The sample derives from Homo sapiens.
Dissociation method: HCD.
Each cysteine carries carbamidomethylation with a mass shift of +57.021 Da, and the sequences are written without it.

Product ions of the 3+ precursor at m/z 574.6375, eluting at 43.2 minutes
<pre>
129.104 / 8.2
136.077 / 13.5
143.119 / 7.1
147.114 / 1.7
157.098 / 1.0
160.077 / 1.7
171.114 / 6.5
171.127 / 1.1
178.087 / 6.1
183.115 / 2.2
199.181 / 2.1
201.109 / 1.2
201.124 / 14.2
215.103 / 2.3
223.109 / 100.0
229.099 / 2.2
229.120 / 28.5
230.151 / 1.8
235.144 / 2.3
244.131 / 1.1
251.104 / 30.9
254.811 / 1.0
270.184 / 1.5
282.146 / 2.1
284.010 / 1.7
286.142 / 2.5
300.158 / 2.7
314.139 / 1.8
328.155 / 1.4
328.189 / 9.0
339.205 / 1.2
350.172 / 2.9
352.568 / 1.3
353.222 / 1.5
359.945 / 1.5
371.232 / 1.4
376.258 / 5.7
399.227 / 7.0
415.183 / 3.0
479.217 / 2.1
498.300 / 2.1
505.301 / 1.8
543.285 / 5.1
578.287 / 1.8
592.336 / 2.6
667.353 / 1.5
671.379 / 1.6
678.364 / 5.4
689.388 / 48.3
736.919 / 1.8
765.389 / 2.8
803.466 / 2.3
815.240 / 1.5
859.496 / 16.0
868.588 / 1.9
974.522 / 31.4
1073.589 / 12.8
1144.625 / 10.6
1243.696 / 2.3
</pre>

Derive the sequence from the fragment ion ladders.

A neutral mass of 1720.891 Da follows from the precursor at m/z 574.6375 with charge 3+.

The y series goes from the C-terminus, and its starting value is water plus a proton (19.018):
y1 147.114: +128.096 = K
y3 376.258: +229.144 = possibly K + T (order not shown)
y4 505.301: +129.043 = E
y5 592.336: +87.035 = S
y6 689.388: +97.052 = P
y8 859.496: +170.108 = possibly A + V, or G + L/I (order not shown)
y9 974.522: +115.026 = D
y10 1073.589: +99.067 = V
y11 1144.625: +71.036 = A
y12 1243.696: +99.071 = V
Last y ion to whole peptide (MH+): 478.20 = a gap that this step does not resolve

b ladder as read from the N-terminus, with a proton (1.007) as the base:
b2 251.104: +250.097 = possibly S + Y (order not shown)
b3 350.172: +99.068 = V
b4 479.217: +129.045 = E
b5 578.287: +99.070 = V

The steps fix [250.097]VEVAVD[170.108]PSE[229.144]K, where a mass stands for residues that they leave open.

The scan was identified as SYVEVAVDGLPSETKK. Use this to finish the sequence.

The gap of 250.097 is SY, calculated 250.095.
The gap of 170.108 is GL, calculated 170.106.
The gap of 229.144 is TK, calculated 229.143.
Its calculated mass is 1720.888 Da, and the precursor gives 1720.891.

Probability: 99%
Interpreted peaks: 129.104 y1-H2O, 136.077 imm. Y, 143.119 internal VA-CO, 147.114 y1, 171.114 internal VA, 201.124 internal VE-CO, 215.103 internal VD, 223.109 a2, 229.120 internal VE, 230.151 internal TK, 251.104 b2, 270.184 internal VAV, 282.146 internal EVA-H2O, 286.142 internal AVD, 300.158 internal EVA, 314.139 internal PSE, 328.189 internal VEV, 350.172 b3, 376.258 y3, 399.227 internal VEVA, 415.183 internal PSET, 479.217 b4, 505.301 y4, 543.285 internal PSETK, 578.287 b5, 592.336 y5, 671.379 y6-H2O, 678.364 y13-NH3++, 689.388 y6, 859.496 y8, 974.522 y9, 1073.589 y10, 1144.625 y11, 1243.696 y12